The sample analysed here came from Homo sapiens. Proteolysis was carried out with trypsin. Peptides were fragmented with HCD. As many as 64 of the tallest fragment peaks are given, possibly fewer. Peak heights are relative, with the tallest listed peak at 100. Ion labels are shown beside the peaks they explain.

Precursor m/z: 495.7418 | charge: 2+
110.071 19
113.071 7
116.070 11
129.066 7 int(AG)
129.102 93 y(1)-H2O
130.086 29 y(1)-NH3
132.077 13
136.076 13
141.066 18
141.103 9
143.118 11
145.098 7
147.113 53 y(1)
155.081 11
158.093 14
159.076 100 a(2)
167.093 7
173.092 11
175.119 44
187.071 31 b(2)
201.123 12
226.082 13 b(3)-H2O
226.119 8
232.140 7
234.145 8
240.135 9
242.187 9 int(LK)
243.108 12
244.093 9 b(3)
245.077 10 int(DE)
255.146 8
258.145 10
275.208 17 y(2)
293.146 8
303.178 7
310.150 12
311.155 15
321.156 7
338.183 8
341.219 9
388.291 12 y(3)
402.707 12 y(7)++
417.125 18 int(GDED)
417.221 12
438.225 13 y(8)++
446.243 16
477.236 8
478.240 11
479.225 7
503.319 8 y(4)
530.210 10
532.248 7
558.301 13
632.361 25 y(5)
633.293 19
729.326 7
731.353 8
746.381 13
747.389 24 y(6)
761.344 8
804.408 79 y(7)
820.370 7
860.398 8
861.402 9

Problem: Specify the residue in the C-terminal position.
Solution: It is lysine (K).

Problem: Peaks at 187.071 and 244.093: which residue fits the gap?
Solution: They sit 57.022 apart, and that matches glycine (G) (residue mass 57.021).

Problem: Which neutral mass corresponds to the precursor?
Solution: Computed: 989.469 Da. Method: (m/z − 1.00728) × 2.

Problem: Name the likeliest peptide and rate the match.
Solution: DAGDEDLKK (99%)

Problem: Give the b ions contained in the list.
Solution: b2 and b3.

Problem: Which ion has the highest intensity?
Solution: m/z 159.076 represents a(2), namely the first 2 residues (DA), charge 1+, minus CO.

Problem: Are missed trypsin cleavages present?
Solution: After K8; 1 in total.